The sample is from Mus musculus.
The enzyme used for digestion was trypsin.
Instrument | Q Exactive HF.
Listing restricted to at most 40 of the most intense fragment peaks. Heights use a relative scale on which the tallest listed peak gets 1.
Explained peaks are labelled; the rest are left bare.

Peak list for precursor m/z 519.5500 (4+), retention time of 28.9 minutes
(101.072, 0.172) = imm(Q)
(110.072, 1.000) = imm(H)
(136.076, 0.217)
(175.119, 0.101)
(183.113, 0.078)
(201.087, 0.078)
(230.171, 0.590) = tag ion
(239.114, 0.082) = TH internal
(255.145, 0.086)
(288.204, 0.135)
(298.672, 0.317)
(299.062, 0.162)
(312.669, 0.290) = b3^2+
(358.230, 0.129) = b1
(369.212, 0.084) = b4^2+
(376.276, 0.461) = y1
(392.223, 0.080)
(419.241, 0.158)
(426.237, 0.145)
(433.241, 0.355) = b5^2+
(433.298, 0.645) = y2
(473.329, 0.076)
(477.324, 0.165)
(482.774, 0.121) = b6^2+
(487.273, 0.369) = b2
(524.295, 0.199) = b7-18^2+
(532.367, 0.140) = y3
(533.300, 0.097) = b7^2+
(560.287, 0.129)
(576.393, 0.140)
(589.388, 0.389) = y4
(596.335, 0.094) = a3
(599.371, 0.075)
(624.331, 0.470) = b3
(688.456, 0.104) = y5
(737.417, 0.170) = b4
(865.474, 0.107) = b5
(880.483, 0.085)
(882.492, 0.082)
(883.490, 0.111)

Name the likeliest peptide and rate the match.
(+229.16)-QEHIQVTHGQVGVGK(+229.16) (0.99)

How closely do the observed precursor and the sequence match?
Compared with the calculated m/z (519.5495), the error amounts to +1.0 ppm.